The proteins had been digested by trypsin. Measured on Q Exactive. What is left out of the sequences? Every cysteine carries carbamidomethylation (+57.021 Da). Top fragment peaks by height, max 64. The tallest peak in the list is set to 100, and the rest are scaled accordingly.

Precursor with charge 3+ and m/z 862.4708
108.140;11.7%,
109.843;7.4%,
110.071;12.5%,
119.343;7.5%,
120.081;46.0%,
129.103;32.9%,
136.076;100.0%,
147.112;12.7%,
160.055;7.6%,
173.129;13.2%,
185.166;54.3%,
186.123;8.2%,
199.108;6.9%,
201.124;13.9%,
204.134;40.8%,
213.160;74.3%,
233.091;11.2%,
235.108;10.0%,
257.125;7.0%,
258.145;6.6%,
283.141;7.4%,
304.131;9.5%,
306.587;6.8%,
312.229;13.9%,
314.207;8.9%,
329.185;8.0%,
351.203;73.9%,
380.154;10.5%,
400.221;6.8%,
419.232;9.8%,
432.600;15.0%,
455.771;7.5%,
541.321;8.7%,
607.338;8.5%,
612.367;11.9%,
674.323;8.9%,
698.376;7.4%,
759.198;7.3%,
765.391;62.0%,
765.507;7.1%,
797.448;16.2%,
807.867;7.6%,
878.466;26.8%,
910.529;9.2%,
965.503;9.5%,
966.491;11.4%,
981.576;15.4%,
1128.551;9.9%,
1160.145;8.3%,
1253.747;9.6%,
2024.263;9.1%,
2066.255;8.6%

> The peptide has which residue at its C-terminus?
Lysine, K.

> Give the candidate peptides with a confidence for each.
VLVTGAAGQIAYSLLYSIGNGSVFGK
Est. probability: 0.99

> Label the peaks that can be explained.
- 136.076: imm(Y)
- 213.160: b2
- 351.203: y3
- 765.391: y8
- 185.166: a2
- 120.081: imm(F)
- 204.134: y2
- 129.103: y1-18
- 878.466: y9
- 797.448: b9
- 981.576: b11
- 312.229: b3
- 201.124: VT internal
- 173.129: VT-28 internal
- 147.112: y1
- 612.367: b7
- 235.108: AY internal
- 1128.551: y11
- 965.503: y10
- 910.529: b10
- 314.207: LVT internal
- 186.123: y2-18
- 257.125: AGQ internal
- 258.145: VTG internal

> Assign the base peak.
The peak at m/z 136.076 is assigned to imm(Y), which represents the immonium ion of tyrosine.

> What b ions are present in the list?
b2, b3, b7, b9, b10 and b11.

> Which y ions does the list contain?
y1, y2, y3, y8, y9, y10 and y11.

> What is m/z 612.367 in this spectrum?
At m/z 612.367: b7, corresponding to the first 7 residues (VLVTGAA), charge 1+.